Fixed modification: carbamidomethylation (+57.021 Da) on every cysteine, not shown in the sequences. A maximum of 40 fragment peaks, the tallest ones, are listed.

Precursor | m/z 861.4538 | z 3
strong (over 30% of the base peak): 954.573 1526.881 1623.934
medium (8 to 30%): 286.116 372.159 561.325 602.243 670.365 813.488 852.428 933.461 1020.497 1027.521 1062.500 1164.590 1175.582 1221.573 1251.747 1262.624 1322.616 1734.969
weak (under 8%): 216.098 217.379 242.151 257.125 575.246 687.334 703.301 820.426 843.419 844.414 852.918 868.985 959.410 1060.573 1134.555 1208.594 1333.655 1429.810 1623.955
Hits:
#1 SSGSQQQQQPPPQHIPLLSQQLR (90%)
PTMs: none | Formula: C110H180N36O36 | Precursor error: +1.3 ppm | Matched intensity: 49% | Cleavages seen: 5 of 22 | Protein match: Uncharacterized protein acin1a isoform X1 (acin1a, A0A8M2BIJ9) | Precursor neutral mass: 2581.340 Da
Peak identities:
m/z 1623.93: y14
m/z 954.57: y8
m/z 1526.88: y13
m/z 1734.97: y15-NH3
m/z 670.37: PPPQHI internal
m/z 959.41: b9
m/z 216.10: SQ internal
m/z 703.30: b7
m/z 257.13: QQ internal
m/z 575.25: b6
m/z 242.15: QL internal

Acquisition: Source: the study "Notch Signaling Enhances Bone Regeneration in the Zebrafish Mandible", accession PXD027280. The sample under study is from Danio rerio. The study asks how Notch signaling affects bone regeneration after mandibular injury in zebrafish, using pharmacological Notch inhibition and conditional transgenic Notch stimulation. Proteomics of the regenerating mandible tissue was used to examine how Notch shapes the metabolic landscape of the callus. Homogenized mandible tissue protein (200 µg) digested by FASP with LysC and trypsin, C18 desalted; nanoUPLC 180 min reversed-phase gradient on Q Exactive HF, positive ESI, Top15 data-dependent HCD. Experimental condition: material: regenerating mandible tissue. Peptides were produced with trypsin as the protease. The spectra were recorded on Q Exactive HF. Fragments with a clear isotope pattern were recalculated as singly charged ions.